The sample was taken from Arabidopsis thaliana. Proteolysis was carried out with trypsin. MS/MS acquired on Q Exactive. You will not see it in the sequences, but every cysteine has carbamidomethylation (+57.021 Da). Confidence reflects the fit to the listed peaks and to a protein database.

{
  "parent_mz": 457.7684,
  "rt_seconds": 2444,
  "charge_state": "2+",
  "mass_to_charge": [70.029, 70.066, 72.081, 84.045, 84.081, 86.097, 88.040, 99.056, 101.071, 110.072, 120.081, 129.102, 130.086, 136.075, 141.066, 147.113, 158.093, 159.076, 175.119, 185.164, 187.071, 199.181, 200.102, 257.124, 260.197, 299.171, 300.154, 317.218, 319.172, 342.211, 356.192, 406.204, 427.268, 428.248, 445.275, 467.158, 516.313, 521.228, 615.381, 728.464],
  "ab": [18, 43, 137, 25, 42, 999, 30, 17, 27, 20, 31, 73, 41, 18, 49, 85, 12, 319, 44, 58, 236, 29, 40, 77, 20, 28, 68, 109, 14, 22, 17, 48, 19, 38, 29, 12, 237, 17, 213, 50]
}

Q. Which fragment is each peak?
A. Imm-L/I (86.097); a(2) (159.076); y(5) (516.313); b(2) (187.071); y(6) (615.381); Imm-V (72.081); y(3) (317.218); y(1) (147.113); AQG internal (257.124); y(1)-H2O (129.102); b(3) (300.154); y(7) (728.464); Imm-K-NH3 (84.081); y(1)-NH3 (130.086); AQ internal (200.102); y(4)-NH3 (428.248); a(1) (88.040); y(4) (445.275); VAQ internal (299.171); Imm-Q (101.071); Imm-Q-NH3 (84.045); y(2) (260.197); y(4)-H2O (427.268); VAQG internal (356.192)

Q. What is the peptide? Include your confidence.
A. DALVAQGLK 99%

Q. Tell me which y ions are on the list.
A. y1, y2, y3, y4, y5, y6 and y7.

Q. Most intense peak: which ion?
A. At m/z 86.097: Imm-L/I, corresponding to the immonium ion of leucine or isoleucine.